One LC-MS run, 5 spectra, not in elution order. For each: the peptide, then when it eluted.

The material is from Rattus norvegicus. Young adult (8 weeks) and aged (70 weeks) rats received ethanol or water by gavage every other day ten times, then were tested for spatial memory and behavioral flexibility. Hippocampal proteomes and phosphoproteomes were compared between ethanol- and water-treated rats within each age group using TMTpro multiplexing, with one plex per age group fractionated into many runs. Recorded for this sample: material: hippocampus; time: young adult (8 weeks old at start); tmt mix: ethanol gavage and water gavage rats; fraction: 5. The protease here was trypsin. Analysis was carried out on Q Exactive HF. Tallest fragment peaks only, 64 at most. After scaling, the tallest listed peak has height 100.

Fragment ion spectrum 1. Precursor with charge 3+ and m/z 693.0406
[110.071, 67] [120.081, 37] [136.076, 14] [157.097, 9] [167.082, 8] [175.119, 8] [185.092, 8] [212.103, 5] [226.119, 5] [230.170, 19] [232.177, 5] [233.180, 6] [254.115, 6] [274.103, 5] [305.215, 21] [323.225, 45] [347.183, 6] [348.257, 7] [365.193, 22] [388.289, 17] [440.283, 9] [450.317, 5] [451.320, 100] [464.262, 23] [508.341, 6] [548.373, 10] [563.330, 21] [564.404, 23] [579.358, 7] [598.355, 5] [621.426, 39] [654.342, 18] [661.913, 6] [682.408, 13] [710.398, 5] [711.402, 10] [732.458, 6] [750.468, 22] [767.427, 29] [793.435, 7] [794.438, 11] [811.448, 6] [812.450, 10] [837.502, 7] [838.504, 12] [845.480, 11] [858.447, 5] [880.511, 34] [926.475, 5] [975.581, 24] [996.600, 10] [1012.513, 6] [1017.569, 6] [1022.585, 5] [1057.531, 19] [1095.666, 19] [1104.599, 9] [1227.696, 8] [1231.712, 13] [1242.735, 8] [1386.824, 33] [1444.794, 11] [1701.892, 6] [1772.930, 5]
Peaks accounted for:
| m/z | ion |
|---|---|
| 451.320 | y1 +K[TMTpro] |
| 564.404 | y2 +L |
| 621.426 | y3 +G |
| 750.468 | y4 +E |
| 837.502 | y5 +S |
| 365.193 | b3 +NLH |
| 464.262 | b4 +V |
| 563.330 | b5 +V |
| 710.398 | b6 +F |
| 811.448 | b7 +T |
| 732.458 | y4-H2O |
| 347.183 | b3-H2O |
| 793.435 | b7-H2O |
| 682.408 | a6 |
| 157.097 | PS-CO internal |
| 167.082 | PS-H2O internal |
| 185.092 | PS internal |
| 212.103 | NP internal |
| 274.103 | SEG internal |
| 110.071 | imm H |
| 120.081 | imm F |
| 305.215 | intact tag |
Matches:
* NLHVVFTMNPSSEGLK[TMTpro]	99%
Elution time: 76.2 minutes

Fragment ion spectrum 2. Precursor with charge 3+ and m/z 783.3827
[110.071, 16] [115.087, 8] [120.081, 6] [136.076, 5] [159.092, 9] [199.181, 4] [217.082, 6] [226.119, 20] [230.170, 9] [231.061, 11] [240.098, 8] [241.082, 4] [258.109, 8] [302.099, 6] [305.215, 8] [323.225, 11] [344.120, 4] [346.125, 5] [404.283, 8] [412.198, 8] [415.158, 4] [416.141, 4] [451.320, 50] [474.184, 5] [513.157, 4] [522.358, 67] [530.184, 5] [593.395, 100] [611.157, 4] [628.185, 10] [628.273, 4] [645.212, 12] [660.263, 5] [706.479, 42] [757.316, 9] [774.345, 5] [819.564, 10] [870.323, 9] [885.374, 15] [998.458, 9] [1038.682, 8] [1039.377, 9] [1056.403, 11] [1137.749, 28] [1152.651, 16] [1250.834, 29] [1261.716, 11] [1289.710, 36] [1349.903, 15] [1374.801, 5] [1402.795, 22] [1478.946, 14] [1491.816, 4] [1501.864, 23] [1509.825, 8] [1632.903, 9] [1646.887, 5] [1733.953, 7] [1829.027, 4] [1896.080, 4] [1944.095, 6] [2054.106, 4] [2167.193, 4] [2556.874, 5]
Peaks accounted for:
| m/z | ion |
|---|---|
| 451.320 | y1 +K[TMTpro] |
| 522.358 | y2 +A |
| 593.395 | y3 +A |
| 706.479 | y4 +I |
| 819.564 | y5 +L |
| 231.061 | b2 +DD |
| 302.099 | b3 +A |
| 416.141 | b4 +N |
| 530.184 | b5 +N |
| 645.212 | b6 +D |
| 870.323 | b8 +PQ |
| 1056.403 | b9 +W |
| 513.157 | b5-NH3 |
| 628.185 | b6-NH3 |
| 1039.377 | b9-NH3 |
| 217.082 | SE internal |
| 226.119 | PQ internal |
| 240.098 | EQ-H2O internal |
| 258.109 | EQ internal |
| 344.120 | NND internal |
| 346.125 | SEE internal |
| 412.198 | PQW internal |
| 415.158 | DANN internal |
| 474.184 | SEEQ internal |
| 628.273 | PQWSE internal |
| 757.316 | PQWSEE internal |
| 159.092 | imm W |
| 305.215 | intact tag |
Matches:
* DDANNDPQWSEEQLIAAK[TMTpro]	99%
Elution time: 84.8 minutes

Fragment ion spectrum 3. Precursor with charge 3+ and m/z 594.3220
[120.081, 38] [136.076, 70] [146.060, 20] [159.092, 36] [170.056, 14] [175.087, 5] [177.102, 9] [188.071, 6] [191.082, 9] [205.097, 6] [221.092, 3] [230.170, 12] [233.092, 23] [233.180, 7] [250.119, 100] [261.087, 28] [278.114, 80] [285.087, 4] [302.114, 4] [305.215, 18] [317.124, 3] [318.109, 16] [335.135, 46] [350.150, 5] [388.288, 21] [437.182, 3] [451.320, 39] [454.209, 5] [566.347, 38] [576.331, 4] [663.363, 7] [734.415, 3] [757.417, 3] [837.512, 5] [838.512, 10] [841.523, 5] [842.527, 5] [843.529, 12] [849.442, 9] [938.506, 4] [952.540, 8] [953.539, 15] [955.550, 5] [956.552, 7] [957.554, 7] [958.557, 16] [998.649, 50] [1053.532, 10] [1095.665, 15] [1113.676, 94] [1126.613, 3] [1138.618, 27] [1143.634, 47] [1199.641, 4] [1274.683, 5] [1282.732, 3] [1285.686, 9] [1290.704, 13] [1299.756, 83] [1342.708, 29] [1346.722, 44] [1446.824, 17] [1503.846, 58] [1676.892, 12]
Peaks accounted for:
| m/z | ion |
|---|---|
| 451.320 | y1 +K[TMTpro] |
| 566.347 | y2 +D |
| 998.649 | y3 +K[TMTpro] |
| 1113.676 | y4 +D |
| 1299.756 | y5 +W |
| 1446.824 | y6 +F |
| 1503.846 | y7 +G |
| 278.114 | b2 +NY |
| 335.135 | b3 +G |
| 1095.665 | y4-H2O |
| 1282.732 | y5-NH3 |
| 261.087 | b2-NH3 |
| 317.124 | b3-H2O |
| 318.109 | b3-NH3 |
| 250.119 | a2 |
| 177.102 | GF-CO internal |
| 205.097 | GF internal |
| 221.092 | YG internal |
| 302.114 | WD internal |
| 663.363 | DK[TMTpro]D internal |
| 734.415 | WDK[TMTpro] internal |
| 849.442 | WDK[TMTpro]D internal |
| 120.081 | imm F |
| 136.076 | imm Y |
| 159.092 | imm W |
| 305.215 | intact tag |
Matches:
* NYGFWDK[TMTpro]DK[TMTpro]	99%
Elution time: 62.6 minutes

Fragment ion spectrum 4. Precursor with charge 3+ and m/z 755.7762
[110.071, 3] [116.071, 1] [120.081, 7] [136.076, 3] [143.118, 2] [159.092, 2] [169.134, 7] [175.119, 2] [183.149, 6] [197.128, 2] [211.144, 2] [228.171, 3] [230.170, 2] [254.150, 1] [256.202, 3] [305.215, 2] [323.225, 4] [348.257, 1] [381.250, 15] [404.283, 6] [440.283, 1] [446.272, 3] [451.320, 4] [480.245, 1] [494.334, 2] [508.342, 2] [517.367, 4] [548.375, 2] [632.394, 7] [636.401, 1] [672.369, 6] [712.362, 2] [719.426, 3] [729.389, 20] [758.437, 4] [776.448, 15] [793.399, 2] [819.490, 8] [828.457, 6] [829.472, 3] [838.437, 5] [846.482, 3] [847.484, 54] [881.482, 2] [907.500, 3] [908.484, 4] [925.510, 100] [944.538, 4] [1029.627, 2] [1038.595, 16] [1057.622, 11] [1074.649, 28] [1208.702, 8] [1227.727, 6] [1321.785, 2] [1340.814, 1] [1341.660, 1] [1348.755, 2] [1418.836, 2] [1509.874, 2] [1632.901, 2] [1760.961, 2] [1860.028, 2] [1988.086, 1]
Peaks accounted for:
| m/z | ion |
|---|---|
| 175.119 | y1 +R |
| 446.272 | y4 +TLG |
| 672.369 | y6 +PE |
| 729.389 | y7 +G |
| 828.457 | y8 +V |
| 925.510 | y9 +P |
| 1038.595 | y10 +I |
| 1208.702 | y11 +K[Acetyl] |
| 1321.785 | y12 +I |
| 1418.836 | y13 +P |
| 404.283 | b1 +[TMTpro]-V |
| 517.367 | b2 +L |
| 632.394 | b3 +D |
| 719.426 | b4 +S |
| 776.448 | b5 +G |
| 847.484 | b6 +A |
| 944.538 | b7 +P |
| 1057.622 | b8 +I |
| 1227.727 | b9 +K[Acetyl] |
| 1340.814 | b10 +I |
| 712.362 | y7-NH3 |
| 907.500 | y9-H2O |
| 908.484 | y9-NH3 |
| 758.437 | b5-H2O |
| 829.472 | b6-H2O |
| 819.490 | a6 |
| 1029.627 | a8 |
| 169.134 | PV-CO internal |
| 183.149 | PI-CO internal |
| 197.128 | PV internal |
| 211.144 | PI internal |
| 254.150 | PVG internal |
| 381.250 | PIK[Acetyl] internal |
| 480.245 | PVGPE internal |
| 494.334 | PIK[Acetyl]I internal |
| 143.118 | imm K(ac) |
| 305.215 | intact tag |
Matches:
* [TMTpro]-VLDSGAPIK[Acetyl]IPVGPETLGR	90%
Elution time: 100.4 minutes

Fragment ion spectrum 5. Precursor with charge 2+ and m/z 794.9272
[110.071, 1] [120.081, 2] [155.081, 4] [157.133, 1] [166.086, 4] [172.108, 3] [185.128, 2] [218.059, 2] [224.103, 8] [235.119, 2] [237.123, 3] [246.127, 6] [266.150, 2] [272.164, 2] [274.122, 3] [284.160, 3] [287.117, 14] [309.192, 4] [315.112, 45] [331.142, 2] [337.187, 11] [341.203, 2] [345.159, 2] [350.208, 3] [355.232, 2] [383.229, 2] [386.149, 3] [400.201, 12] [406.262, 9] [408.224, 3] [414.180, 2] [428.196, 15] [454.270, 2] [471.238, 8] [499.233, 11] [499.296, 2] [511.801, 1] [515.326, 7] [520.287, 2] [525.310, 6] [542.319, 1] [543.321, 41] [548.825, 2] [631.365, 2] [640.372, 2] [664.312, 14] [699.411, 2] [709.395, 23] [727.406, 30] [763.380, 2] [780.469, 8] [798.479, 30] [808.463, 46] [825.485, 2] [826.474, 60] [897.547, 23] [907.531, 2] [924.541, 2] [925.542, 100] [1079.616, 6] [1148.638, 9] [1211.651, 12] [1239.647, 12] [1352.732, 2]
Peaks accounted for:
| m/z | ion |
|---|---|
| 166.086 | y1 +F |
| 237.123 | y2 +A |
| 350.208 | y3 +I |
| 664.312 | y6 +PGC[Carbamidomethyl] |
| 763.380 | y7 +V |
| 406.262 | b1 +[TMTpro]-T |
| 543.321 | b2 +H |
| 640.372 | b3 +P |
| 727.406 | b4 +S |
| 826.474 | b5 +V |
| 925.542 | b6 +V |
| 511.801 | b7++ +P |
| 1079.616 | b8 +G |
| 1239.647 | b9 +C[Carbamidomethyl] |
| 1352.732 | b10 +I |
| 525.310 | b2-H2O |
| 709.395 | b4-H2O |
| 808.463 | b5-H2O |
| 907.531 | b6-H2O |
| 454.270 | b6-H2O++ |
| 515.326 | a2 |
| 699.411 | a4 |
| 798.479 | a5 |
| 897.547 | a6 |
| 1211.651 | a9 |
| 155.081 | PG internal |
| 157.133 | IA-CO internal |
| 185.128 | IA internal |
| 218.059 | GC[Carbamidomethyl] internal |
| 235.119 | HP internal |
| 246.127 | C[Carbamidomethyl]I-CO internal |
| 266.150 | PSV-H2O internal |
| 274.122 | C[Carbamidomethyl]I internal |
| 284.160 | PSV internal |
| 315.112 | PGC[Carbamidomethyl] internal |
| 331.142 | GC[Carbamidomethyl]I internal |
| 345.159 | C[Carbamidomethyl]IA internal |
| 383.229 | PSVV internal |
| 414.180 | VPGC[Carbamidomethyl] internal |
| 428.196 | PGC[Carbamidomethyl]I internal |
| 499.233 | PGC[Carbamidomethyl]IA internal |
| 110.071 | imm H |
| 120.081 | imm F |
Matches:
* [TMTpro]-THPSVVPGC[Carbamidomethyl]IAF	99%
Elution time: 82.6 minutes